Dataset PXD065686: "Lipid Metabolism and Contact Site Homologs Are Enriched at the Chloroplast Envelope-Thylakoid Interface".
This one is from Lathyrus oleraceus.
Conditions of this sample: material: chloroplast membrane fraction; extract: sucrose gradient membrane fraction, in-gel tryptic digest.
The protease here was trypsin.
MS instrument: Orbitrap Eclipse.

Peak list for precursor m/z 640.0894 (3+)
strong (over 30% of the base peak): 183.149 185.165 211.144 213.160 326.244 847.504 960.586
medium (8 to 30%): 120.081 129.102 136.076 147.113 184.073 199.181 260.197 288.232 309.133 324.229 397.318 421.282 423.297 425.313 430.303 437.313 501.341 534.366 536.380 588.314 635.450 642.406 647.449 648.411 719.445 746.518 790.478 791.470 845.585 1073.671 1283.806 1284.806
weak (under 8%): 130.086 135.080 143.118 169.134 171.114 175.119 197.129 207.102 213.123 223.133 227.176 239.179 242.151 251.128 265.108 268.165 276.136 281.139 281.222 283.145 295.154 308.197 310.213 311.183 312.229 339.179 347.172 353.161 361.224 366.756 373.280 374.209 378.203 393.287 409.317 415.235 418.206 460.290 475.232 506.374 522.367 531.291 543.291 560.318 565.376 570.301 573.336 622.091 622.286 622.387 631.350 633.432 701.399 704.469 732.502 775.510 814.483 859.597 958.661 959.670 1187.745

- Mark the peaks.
  y1 +K = 147.113, y2 +L = 260.197, y3 +I = 373.280, y4 +G = 430.303, y5 +A = 501.341, y6 +F = 648.411, y7 +A = 719.445, y8 +A = 790.478, y9 +G = 847.504, y10 +L = 960.586, y11 +L = 1073.671, y13 +PI = 1283.806, y13 2+ = 642.406, b2 +LV = 213.160, b3 +L = 326.244, b4 +V = 425.313, b5 +P = 522.367, b6 +I = 635.450, b7 +P = 732.502, b8 +I = 845.585, b9 +L = 958.661, y1-H2O = 129.102, y1-NH3 = 130.086, a2 = 185.165, a4 = 397.318, internal LG-CO = 143.118, internal VP-CO = 169.134, internal LG = 171.114, internal PI-CO = 183.149, internal VP = 197.129, internal IL-CO = 199.181, internal PI = 211.144, internal IL = 227.176, internal LGA = 242.151, internal FAG = 276.136, internal PIP = 308.197, internal LVP = 310.213, internal VLV = 312.229, internal IPI = 324.229, internal GAAF = 347.172, internal PIPI = 421.282, internal LVPI = 423.297, internal IPIL = 437.313, internal PIPIL = 534.366, internal PIPILL = 647.449, imm. F = 120.081, b9 iso1 = 959.670, y13 iso1 = 1284.806

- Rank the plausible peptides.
  LVLVPIPILLGAAFAGILK (prob. 99%)

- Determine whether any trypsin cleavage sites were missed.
  Count: 0.